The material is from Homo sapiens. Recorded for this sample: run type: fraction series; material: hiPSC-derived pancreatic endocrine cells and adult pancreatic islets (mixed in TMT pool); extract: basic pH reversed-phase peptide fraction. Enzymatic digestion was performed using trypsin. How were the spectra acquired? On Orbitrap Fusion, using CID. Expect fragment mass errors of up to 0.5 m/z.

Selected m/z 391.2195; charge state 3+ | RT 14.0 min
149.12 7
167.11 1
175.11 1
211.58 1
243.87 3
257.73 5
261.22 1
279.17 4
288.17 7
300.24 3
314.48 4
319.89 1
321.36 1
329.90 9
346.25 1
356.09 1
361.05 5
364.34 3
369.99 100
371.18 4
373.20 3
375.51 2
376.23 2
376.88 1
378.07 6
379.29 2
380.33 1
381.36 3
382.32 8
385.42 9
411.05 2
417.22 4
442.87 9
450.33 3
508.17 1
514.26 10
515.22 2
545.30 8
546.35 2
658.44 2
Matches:
- (+229.16)-M(+15.99)HLQEIR | 0.95
Modifications: a TMT 6/10/11-plex tag on the N-terminus and oxidation on M1; Molecular formula: C47[13C]4H87N14[15N]O14S; Error: -1.3 ppm; Intensity explained: 27%; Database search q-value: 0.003; From protein: DNA mismatch repair protein Msh3 (MSH3, P20585); Taxon: Homo sapiens; Order not fixed by the main ion series: M1-H2, I6-R7
Fragment annotation: 257.73 b2++, 288.17 y2, 329.90 y5++, 385.42 precursor-H2O+++, 417.22 y3, 442.87 b5++, 514.26 b2, 515.22 b2 isotope, 545.30 y4, 546.35 y4 isotope